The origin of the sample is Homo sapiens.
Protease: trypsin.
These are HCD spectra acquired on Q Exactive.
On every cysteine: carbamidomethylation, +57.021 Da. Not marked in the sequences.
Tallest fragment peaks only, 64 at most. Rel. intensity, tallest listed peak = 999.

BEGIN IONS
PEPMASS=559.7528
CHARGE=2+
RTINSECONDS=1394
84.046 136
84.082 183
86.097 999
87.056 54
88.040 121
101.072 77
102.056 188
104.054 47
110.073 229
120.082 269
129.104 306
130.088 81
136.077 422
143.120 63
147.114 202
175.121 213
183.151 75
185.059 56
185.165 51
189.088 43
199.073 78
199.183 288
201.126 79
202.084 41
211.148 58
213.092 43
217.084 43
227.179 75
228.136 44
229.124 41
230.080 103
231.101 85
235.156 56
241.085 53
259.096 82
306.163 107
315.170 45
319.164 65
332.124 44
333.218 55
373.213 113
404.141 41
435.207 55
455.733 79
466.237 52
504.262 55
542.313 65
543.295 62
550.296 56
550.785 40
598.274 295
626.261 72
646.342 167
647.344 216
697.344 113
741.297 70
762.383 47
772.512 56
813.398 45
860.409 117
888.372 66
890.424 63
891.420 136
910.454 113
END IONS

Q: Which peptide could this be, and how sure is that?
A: EEYVYEMR
Confidence in the match: 99%

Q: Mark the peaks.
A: y1 175.12, y2 306.16, y3 435.21, y4 598.27, y5 697.34, y6 860.41, b2 259.10, b2-H2O 241.09, a1 102.06, a2 231.10, immonium E-H2O 84.05, immonium M 104.05, immonium Y 136.08

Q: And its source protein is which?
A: Heat shock 70 kDa protein 4 (HSPA4, P34932), residues 622 to 629.

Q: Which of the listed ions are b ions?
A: b2.

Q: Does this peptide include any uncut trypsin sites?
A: No site was missed.

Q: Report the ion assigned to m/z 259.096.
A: m/z: 259.096 | Ion: b2 | Description: the first 2 residues (EE), charge 1+